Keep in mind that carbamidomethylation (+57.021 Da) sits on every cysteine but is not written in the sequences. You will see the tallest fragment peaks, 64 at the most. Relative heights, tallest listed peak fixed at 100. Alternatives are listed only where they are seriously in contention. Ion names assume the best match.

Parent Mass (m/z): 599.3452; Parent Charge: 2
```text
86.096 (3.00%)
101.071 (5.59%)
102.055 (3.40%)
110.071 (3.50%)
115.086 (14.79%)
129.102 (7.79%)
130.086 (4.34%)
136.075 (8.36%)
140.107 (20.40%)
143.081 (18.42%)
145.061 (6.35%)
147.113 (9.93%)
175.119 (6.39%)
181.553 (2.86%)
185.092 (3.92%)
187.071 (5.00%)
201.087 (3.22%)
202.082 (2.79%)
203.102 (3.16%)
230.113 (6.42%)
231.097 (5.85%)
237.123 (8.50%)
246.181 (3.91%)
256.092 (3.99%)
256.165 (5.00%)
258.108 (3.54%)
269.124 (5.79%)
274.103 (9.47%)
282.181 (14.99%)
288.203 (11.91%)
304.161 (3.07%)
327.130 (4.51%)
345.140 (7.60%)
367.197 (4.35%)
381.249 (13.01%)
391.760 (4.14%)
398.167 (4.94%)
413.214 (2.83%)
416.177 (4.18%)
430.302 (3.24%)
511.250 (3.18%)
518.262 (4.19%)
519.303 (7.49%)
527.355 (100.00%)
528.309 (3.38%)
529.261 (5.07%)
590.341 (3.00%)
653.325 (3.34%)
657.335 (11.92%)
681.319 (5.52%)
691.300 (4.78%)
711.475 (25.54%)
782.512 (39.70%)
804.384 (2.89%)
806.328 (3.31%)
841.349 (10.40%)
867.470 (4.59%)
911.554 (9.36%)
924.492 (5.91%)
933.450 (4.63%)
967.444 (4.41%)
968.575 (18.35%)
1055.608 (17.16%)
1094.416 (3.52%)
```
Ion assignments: y1 +K at 147.113, y2 +V at 246.181, y3 +K[+56.0262] at 430.302, y4 +P at 527.355, y5 +K[+56.0262] at 711.475, y6 +A at 782.512, y6^2 at 391.760, y7 +E at 911.554, y8 +G at 968.575, y9 +S at 1055.608, y9^2 at 528.309, b2 +AA at 143.081, b3 +S at 230.113, b5 +GE at 416.177, y1-H2O at 129.102, y1-NH3 at 130.086, y9-H2O^2 at 519.303, b4-H2O at 269.124, b5-H2O at 398.167, b7-H2O at 653.325, a2 at 115.086, parent-H2O^2 at 590.341, int SG at 145.061, int GE at 187.071, int EA at 201.087, int SGE-H2O at 256.092, int AK[+56.0262] at 256.165, int GEA at 258.108, int SGE at 274.103, int K[+56.0262]P at 282.181, int ASGE at 345.140, int PK[+56.0262]V at 381.249, imm(E) at 102.055
Sequences that fit: {"AASGEAK[+56.0262]PK[+56.0262]VK": "good, 90%"}
Modifications: propionylation on K7 and propionylation on K9
Molecular formula: C53H92N14O17
Precursor error: -0.5 ppm
Bonds covered: 9 of 10
Protein match: Histone H1.2 (H1-2, P16403)
Position in protein: 111-121
Organism: Homo sapiens

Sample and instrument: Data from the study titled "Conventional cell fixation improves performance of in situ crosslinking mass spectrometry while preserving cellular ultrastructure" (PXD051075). The study covers Escherichia coli and Homo sapiens. Conditions of this sample: strain: A549; material: cells; treatment: 4% formaldehyde fixation; dose: 1 mM labeling reagent; time: 30 min labeling; medium: Ham's F-12K with 10% FBS. The proteins underwent trypsin digestion. These are HCD spectra acquired on Orbitrap Eclipse.